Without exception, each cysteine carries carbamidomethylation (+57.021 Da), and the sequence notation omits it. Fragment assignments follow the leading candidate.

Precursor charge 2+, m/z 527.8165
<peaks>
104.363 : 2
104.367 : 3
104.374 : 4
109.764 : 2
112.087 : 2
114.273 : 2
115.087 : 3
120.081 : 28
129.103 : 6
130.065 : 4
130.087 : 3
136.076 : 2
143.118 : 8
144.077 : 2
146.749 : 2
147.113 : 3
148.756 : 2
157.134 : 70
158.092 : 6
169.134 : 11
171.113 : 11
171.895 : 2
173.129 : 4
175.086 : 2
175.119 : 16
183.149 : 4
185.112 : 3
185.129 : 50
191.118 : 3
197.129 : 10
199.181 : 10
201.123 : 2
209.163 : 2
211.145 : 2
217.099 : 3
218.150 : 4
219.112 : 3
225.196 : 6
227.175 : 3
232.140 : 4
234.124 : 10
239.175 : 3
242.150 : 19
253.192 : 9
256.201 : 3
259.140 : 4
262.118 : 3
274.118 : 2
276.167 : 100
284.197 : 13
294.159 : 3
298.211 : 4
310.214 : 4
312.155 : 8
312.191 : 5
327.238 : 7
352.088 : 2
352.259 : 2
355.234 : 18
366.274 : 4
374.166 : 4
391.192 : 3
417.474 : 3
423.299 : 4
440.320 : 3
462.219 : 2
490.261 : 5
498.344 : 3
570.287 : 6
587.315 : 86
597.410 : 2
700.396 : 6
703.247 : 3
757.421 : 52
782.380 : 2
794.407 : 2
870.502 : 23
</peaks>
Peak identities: 175.119 is y1 +R | 276.167 is y2 +T | 391.192 is y3 +D | 490.261 is y4 +V | 587.315 is y5 +P | 294.159 is y5^2+ | 700.396 is y6 +L | 757.421 is y7 +G | 870.502 is y8 +L | 185.129 is b2 +AL | 298.211 is b3 +L | 355.234 is b4 +G | 158.092 is y1-NH3 | 259.140 is y2-NH3 | 374.166 is y3-NH3 | 570.287 is y5-NH3 | 157.134 is a2 | 327.238 is a4 | 143.118 is int. LG-CO | 169.134 is int. PV-CO | 171.113 is int. LG | 183.149 is int. LP-CO | 197.129 is int. PV | 199.181 is int. LL-CO | 211.145 is int. LP | 227.175 is int. LL | 284.197 is int. LLG | 310.214 is int. LPV | 312.155 is int. PVD | 112.087 is imm. R-NH3
Peptide candidates: {"ALLGLPVDTR": "confident, 99%"}
Modified residues: none
Precursor error: +0.2 ppm
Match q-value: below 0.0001
Protein's organism: Bordetella bronchiseptica
Measured neutral mass: 1053.618 Da
Residues whose order the peaks leave open: A1-L2

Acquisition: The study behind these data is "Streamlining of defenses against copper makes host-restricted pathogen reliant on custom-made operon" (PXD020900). Species of origin: Bordetella bronchiseptica. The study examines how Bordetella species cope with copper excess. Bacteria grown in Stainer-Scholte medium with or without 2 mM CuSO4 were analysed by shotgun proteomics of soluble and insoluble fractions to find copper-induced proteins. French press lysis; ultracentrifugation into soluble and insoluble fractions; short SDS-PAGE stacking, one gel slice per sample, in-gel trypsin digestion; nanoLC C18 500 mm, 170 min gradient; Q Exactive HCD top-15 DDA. Sample details: material: cells; medium: Stainer-Scholte medium. Enzyme: trypsin. The measurements were made on Q Exactive.